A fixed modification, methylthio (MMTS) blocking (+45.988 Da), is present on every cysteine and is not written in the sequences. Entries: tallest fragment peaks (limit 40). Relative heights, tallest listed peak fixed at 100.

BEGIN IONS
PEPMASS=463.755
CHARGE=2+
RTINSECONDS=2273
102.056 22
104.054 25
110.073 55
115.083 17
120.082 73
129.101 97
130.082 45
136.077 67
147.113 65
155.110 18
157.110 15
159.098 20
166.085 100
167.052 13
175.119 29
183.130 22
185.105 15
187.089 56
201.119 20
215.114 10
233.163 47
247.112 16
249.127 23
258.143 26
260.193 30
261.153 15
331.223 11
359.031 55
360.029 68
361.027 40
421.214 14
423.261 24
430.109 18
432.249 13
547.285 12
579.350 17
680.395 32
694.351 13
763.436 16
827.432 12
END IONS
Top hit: VM(ox)TGVYIK (prob. 0.99)
Explained intensity: 33%
Cleavages seen: 6 of 7
Order not fixed by the main ion series: G4-V5
Assignments:
- 104.05: imm. M
- 129.10: y1-18
- 136.08: imm. Y
- 147.11: y1
- 247.11: b2
- 258.14: internal TGV
- 260.19: y2
- 423.26: y3
- 579.35: y5
- 680.40: y6
- 763.44: y7-64
- 827.43: y7

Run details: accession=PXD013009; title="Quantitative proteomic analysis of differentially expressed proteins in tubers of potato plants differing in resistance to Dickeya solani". The sample analysed here came from Solanum tuberosum. Sample details: material: tuber tissue. The digesting enzyme was trypsin. The instrument was Q Exactive.